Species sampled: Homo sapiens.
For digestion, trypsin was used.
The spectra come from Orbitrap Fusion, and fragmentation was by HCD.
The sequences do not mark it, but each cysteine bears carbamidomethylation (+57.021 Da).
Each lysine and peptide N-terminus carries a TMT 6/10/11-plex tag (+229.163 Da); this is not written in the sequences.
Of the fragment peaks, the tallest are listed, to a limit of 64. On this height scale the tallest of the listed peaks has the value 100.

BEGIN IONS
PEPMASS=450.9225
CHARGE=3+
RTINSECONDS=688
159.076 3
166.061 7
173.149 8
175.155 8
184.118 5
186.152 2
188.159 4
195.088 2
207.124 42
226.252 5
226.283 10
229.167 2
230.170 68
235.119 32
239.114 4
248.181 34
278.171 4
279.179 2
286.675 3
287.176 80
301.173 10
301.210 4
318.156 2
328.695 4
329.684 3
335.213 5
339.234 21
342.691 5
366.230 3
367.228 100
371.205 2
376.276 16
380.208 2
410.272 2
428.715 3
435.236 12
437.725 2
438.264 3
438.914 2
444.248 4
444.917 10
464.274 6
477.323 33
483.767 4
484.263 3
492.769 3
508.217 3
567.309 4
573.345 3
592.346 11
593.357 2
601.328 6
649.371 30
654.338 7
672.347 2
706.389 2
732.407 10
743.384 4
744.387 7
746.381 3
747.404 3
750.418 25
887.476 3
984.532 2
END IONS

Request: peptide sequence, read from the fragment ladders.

Precursor neutral mass is 1349.746 Da (m/z 450.9225, charge state 3+).

Series: y; read from: C-terminus; start: water plus a proton (19.018):
y1 376.276: +357.258 = K(+229.16)
y2 477.323: +101.047 = T
y3 592.346: +115.023 = D
y4 649.371: +57.025 = G
y5 750.418: +101.047 = T
y6 887.476: +137.058 = H
y7 984.532: +97.056 = P
Subtracting the last y ion from MH+: 366.22 = H with the terminal +229.16

The assignment is HPHTGDTK, and calculation gives its mass as 1349.746 Da.

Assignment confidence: 0.99
Annotated peaks:
159.076,int TG
184.118,b1++
207.124,int PH-CO
230.170,cleaved tag
235.119,int PH
239.114,int HT
301.173,b3++
339.234,a1
342.691,b4-H2O++
367.228,b1
371.205,b5-H2O++
376.276,y1
380.208,b5++
428.715,b6-H2O++
435.236,y6-H2O++
437.725,b6++
444.917,parent-H2O+++
477.323,y2
483.767,y7-H2O++
492.769,y7++
508.217,int PHTGD
573.345,a3
592.346,y3
649.371,y4
732.407,y5-H2O
750.418,y5
887.476,y6
984.532,y7